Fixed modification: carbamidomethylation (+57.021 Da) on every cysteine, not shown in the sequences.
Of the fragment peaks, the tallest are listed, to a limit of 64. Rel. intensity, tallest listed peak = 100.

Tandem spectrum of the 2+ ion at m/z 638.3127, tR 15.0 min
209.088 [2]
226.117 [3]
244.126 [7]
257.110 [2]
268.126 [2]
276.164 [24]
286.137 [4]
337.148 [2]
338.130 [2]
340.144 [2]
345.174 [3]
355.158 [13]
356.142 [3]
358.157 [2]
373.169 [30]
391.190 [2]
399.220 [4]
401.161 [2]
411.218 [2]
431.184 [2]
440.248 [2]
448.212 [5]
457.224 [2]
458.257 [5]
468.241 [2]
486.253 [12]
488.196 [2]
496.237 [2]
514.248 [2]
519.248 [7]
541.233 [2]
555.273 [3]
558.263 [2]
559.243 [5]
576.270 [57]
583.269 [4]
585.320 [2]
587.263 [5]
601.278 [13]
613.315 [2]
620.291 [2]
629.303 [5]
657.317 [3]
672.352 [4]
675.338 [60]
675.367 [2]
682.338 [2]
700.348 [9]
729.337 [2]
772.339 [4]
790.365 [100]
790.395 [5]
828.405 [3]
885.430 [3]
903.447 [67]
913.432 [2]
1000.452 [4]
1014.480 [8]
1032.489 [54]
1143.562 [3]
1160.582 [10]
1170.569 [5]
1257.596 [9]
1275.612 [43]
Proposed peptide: DKEIDVGAGDTR (very strong)
Modified residues: none; Elemental formula: C51H86N16O22; Monoisotopic mass: 1274.6103 Da; Precursor mass error: +0.5 ppm; Bonds covered: 10 of 11; Observed mass: 1274.611 Da; Stretches of unproven order: T11-R12
Labelled peaks: 226.117 b2-H2O, 244.126 b2, 276.164 y2, 345.174 a3, 355.158 b3-H2O, 356.142 b3-NH3, 358.157 internal-EID, 373.169 b3, 391.190 y3, 431.184 y4-NH3, 448.212 y4, 457.224 internal-EIDV, 458.257 a4, 468.241 b4-H2O, 486.253 b4, 519.248 y5, 558.263 y6-H2O, 559.243 y6-NH3, 576.270 y6, 583.269 b5-H2O, 601.278 b5, 629.303 precursor-H2O 2+, 672.352 a6, 675.338 y7, 682.338 b6-H2O, 700.348 b6, 790.365 y8, 828.405 b8, 885.430 b9, 903.447 y9, 1000.452 b10, 1014.480 y10-H2O, 1032.489 y10, 1143.562 y11-NH3, 1160.582 y11, 1275.612 precursor

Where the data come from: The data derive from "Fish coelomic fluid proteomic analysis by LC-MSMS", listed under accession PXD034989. Cleaved with trypsin. Measurements were performed with timsTOF Pro as the instrument.